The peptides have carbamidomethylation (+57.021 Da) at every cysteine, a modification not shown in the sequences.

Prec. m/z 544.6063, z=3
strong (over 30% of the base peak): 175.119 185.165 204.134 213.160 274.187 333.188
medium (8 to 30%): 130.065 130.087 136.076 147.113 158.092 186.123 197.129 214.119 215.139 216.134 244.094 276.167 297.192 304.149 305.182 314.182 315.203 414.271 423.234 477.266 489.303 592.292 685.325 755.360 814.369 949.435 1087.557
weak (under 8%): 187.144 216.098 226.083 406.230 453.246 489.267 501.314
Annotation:
ion	m/z
y1 +K	147.113
y2 +G	204.134
y3 +T	305.182
y4 +T	406.230
y5 +A	477.266
y6 +D	592.292
y7 +Y	755.360
y9 +GH	949.435
b2 +VL	213.160
y1-NH3	130.087
y2-H2O	186.123
a2	185.165
VN internal	214.119
NE-CO internal	216.098
NE-H2O internal	226.083
NE internal	244.094
immonium Y	136.076
Sequences that fit:
1) VLVNEQGHYDATTGK, 99%
Molecular formula: C70H110N20O25; Calculated monoisotopic mass: 1630.7951 Da; Mass error: +1.2 ppm; Backbone bonds with an ion: 9 of 14; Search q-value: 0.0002; Residues the ladder does not order: V1-L2, V3-Q6, G7-H8

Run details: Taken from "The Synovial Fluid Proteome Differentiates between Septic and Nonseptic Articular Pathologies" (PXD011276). The sample comes from Equus caballus. Enzyme: trypsin. Analysis was carried out on Q Exactive.